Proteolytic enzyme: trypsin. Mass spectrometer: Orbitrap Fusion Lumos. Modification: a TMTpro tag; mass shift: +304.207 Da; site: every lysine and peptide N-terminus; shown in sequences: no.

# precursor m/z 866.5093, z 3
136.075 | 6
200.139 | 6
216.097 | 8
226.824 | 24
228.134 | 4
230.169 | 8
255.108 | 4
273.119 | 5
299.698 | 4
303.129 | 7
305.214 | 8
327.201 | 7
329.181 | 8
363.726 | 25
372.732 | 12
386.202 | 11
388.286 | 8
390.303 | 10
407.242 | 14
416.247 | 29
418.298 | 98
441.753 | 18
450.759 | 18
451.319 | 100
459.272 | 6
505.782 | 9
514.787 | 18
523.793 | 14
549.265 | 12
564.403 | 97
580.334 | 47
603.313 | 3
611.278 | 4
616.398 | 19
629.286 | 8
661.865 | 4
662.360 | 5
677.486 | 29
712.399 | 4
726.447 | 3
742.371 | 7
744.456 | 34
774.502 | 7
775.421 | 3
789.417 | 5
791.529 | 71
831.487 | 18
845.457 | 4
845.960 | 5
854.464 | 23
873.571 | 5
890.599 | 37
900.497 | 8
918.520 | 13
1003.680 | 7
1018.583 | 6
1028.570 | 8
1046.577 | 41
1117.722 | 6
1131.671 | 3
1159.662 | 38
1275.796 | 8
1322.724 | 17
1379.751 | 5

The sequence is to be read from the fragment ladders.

The 3+ precursor at m/z 866.5093 corresponds to a neutral mass of 2596.506 Da.

Start at 19.018 (water plus a proton) and follow the y series from the C-terminus:
y1 451.319: +432.301 = K(+304.21)
y2 564.403: +113.084 = L/I
y3 677.486: +113.083 = L/I
y4 791.529: +114.043 = N
y5 890.599: +99.070 = V
y6 1003.680: +113.081 = L/I
y7 1117.722: +114.042 = N
y9 1275.796: +158.074 = a gap that fits A + S, or G + T (order open)
Mass difference, last y ion to MH+: 1321.72 = an unread stretch

b series, reading in from the N-terminus, initial value a proton (1.007):
b1 418.298: +417.291 = L/I with the terminal +304.21
b3 616.398: +198.100 = a gap that fits P + T (order open)
b4 744.456: +128.058 = Q
b5 831.487: +87.031 = S
b6 918.520: +87.033 = S
b7 1046.577: +128.057 = Q
b8 1159.662: +113.085 = L/I
b9 1322.724: +163.062 = Y
b10 1379.751: +57.027 = G

The complement of y 1117.722 lies 101.05 from b 1379.751: T

Partial sequence: L[198.100]QSSQLYGTNLVNLLK. L stands for leucine or isoleucine, which have the same mass.

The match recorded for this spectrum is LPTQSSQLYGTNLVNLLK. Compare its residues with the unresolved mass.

Gap 198.100 -> PT (198.100)
Calculated mass 2596.509 Da; observed 2596.506 Da.

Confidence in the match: very strong
Assigned peaks: {"136.075": "immonium Y", "200.139": "int(NL-CO)", "216.097": "int(QS)", "228.134": "int(NL)", "255.108": "int(GTN-H2O)", "273.119": "int(GTN)", "303.129": "int(QSS)", "305.214": "whole tag", "327.201": "int(NLV)", "329.181": "int(SQL)", "386.202": "int(GTNL)", "390.303": "a1", "418.298": "b1", "451.319": "y1", "564.403": "y2", "616.398": "b3", "629.286": "int(PTQSSQ)", "677.486": "y3", "726.447": "b4-H2O", "744.456": "b4", "774.502": "y4-NH3", "791.529": "y4", "831.487": "b5", "873.571": "y5-NH3", "890.599": "y5", "918.520": "b6", "1003.680": "y6", "1018.583": "a7", "1028.570": "b7-H2O", "1046.577": "b7", "1117.722": "y7", "1131.671": "a8", "1159.662": "b8", "1275.796": "y9", "1322.724": "b9", "1379.751": "b10"}